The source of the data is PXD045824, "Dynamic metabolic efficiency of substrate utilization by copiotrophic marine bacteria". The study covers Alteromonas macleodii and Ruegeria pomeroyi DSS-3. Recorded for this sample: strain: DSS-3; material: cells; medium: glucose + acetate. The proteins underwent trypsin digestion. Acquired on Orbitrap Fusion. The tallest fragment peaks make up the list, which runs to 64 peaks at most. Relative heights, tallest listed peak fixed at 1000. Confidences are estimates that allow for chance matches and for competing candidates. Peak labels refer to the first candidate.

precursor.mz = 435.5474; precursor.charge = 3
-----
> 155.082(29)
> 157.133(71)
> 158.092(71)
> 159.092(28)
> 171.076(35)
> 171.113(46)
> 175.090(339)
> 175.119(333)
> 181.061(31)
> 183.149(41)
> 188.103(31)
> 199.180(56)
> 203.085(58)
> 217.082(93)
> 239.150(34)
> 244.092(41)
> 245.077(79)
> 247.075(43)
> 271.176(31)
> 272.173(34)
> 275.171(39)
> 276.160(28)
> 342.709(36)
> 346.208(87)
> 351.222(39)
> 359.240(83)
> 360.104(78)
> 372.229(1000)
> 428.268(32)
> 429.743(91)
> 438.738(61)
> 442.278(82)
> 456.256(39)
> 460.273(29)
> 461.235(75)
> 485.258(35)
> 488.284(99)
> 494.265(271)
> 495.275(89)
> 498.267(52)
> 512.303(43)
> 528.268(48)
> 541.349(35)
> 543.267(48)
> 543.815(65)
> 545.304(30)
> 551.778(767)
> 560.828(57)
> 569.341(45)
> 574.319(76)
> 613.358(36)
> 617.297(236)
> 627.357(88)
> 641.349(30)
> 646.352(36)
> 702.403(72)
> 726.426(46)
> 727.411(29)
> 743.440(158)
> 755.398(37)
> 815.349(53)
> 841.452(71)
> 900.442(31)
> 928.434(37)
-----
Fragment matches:
m/z 158.092: y1-NH3
m/z 175.090: a2
m/z 175.119: y1
m/z 203.085: b2
m/z 217.082: int DE-CO
m/z 245.077: int DE
m/z 247.075: int MD
m/z 271.176: y2-NH3
m/z 359.240: y3
m/z 360.104: int DED
m/z 372.229: y6++
m/z 429.743: y7++
m/z 456.256: int VREA
m/z 485.258: y8-H2O++
m/z 488.284: y4
m/z 494.265: y8++
m/z 543.267: y9-NH3++
m/z 551.778: y9++
m/z 617.297: y10++
m/z 627.357: y5-NH3
m/z 726.426: y6-NH3
m/z 841.452: y7-NH3
First choice: AMDEDVREAIR [confident]
Modifications: none
Precursor mass error: +1.0 ppm
Bonds covered: 8 of 10
Organism: Ruegeria pomeroyi
Stretches of unproven order: V6-R7, A9-I10
Likely also present: KIKDMILDAGAK/3 at m/z 434.92, with y3 275.171, y4 346.208, y5 461.235, y6 574.319